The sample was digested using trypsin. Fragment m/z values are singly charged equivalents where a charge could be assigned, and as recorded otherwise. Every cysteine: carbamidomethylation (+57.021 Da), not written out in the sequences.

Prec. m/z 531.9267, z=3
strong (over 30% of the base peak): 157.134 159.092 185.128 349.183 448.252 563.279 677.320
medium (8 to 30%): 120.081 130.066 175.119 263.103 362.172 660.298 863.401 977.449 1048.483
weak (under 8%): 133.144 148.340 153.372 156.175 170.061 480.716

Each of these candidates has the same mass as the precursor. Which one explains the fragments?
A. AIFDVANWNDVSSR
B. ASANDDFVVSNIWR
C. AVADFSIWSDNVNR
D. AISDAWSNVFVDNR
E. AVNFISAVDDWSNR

Which one? A, AIFDVANWNDVSSR.

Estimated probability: 0.99
Fragment matches: 175.119 (y_1); 349.183 (y_3); 448.252 (y_4); 563.279 (y_5); 677.320 (y_6); 863.401 (y_7); 977.449 (y_8); 1048.483 (y_9); 185.128 (b_2); 660.298 (y_6-NH3); 480.716 (y_8-NH3++); 157.134 (a_2); 263.103 (int(FD)); 362.172 (int(FDV)); 120.081 (imm. F); 159.092 (imm. W)